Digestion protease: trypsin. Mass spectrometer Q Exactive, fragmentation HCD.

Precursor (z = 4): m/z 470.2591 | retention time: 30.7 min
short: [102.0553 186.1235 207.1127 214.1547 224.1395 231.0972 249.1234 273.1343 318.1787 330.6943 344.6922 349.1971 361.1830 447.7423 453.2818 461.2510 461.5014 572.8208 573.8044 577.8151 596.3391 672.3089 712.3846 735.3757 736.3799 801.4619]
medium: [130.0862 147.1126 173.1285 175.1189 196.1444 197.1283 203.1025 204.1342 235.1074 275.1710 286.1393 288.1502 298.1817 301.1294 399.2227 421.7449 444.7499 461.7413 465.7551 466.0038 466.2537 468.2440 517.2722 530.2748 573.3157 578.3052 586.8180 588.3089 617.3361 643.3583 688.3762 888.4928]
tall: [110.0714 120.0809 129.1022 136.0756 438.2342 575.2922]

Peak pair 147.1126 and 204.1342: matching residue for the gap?
The separation is 57.0216, consistent with glycine (G) at residue mass 57.0215.

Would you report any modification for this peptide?
No.

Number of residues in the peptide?
The peptide has 16 residues.

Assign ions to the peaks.
- y1 +K, 147.11
- y2 +G, 204.13
- y3 +A, 275.17
- y4 +Y, 438.23
- y5 +H, 575.29
- y5 2+, 288.15
- y6 +I, 688.38
- y6 2+, 344.69
- y7 +I, 801.46
- y8 +S, 888.49
- y8 2+, 444.75
- y1-H2O, 129.10
- y1-NH3, 130.09
- y2-H2O, 186.12
- y10-H2O 2+, 573.80
- b2-H2O, 224.14
- b4-NH3, 468.24
- b5-NH3, 596.34
- b5-H2O 2+, 298.18
- b6-NH3 2+, 349.20
- b9-H2O 2+, 530.27
- b10-H2O 2+, 586.82
- b11-H2O 2+, 643.36
- b12-NH3 2+, 712.38
- a2, 214.15
- parent-H2O 4+, 465.76
- parent-NH3 4+, 466.00
- internal-TE-CO, 203.10
- internal-FS-CO, 207.11
- internal-TE, 231.10
- internal-FS, 235.11
- internal-HY-CO, 273.13
- internal-HY, 301.13
- immonium E, 102.06
- immonium H, 110.07
- immonium F, 120.08
- immonium Y, 136.08
- parent-NH3 4+ M+1, 466.25

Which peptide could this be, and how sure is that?
- QLKDKTEFSIIHYAGK (prob. 99%)

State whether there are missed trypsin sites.
Yes: after K3 and K5 (2 in all).

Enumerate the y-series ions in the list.
y1, y2, y3, y4, y5, y6, y7 and y8.

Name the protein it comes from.
Myosin-11 (MYH11, P35749), residues 568 to 583.